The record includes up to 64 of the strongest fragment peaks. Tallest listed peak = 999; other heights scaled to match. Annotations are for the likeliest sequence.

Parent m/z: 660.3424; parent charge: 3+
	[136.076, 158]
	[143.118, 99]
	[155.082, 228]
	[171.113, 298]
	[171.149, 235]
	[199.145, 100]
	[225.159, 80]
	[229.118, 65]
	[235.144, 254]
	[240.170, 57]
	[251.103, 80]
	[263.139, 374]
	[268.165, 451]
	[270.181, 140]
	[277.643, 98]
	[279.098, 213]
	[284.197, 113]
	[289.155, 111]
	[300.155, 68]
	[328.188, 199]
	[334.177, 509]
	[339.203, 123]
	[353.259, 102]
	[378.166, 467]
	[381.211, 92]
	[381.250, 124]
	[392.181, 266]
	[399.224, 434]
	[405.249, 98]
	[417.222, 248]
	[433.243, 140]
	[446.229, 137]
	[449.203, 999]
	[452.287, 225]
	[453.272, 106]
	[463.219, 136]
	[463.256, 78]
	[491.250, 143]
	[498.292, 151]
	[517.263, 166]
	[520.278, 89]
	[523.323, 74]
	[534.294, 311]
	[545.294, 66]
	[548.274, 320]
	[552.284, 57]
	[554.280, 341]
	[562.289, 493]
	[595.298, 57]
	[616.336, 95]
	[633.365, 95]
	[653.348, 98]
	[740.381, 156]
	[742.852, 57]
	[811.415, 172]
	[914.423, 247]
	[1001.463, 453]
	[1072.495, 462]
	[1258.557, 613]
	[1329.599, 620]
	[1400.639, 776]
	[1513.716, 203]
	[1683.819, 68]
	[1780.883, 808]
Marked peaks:
* 417.222 = y4
* 554.280 = y5 +H
* 277.643 = y5(2+)
* 653.348 = y6 +V
* 740.381 = y7 +S
* 811.415 = y8 +A
* 914.423 = y9 +C
* 1001.463 = y10 +S
* 1072.495 = y11 +A
* 1258.557 = y13 +GE
* 1329.599 = y14 +A
* 1400.639 = y15 +A
* 1513.716 = y16 +L
* 1683.819 = y18 +GL
* 1780.883 = y19 +P
* 199.145 = b2 +VV
* 449.203 = y9-17(2+)
* 171.149 = a2
* 143.118 = int(GL-28)
* 155.082 = int(PG)
* 171.113 = int(GL)
* 268.165 = int(PGL)
* 284.197 = int(GLL)
* 381.250 = int(PGLL)
* 452.287 = int(PGLLA)
* 523.323 = int(PGLLAA)
Likeliest peptide: VVPGLLAAGEASCASVHGANR
Match confidence: 0.99
Chemical formula: C83H139N27O27S; Calculated mass: 1978.0054 Da; Matched intensity: 56%; Backbone bonds with an ion: 14 of 20; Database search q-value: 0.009; Observed mass: 1978.005 Da

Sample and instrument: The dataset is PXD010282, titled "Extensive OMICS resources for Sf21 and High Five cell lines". Species in the dataset: Spodoptera frugiperda and Trichoplusia ni. The protein sample was treated with trypsin for digestion. The software merged each recognised isotope cluster into one peak at charge 1.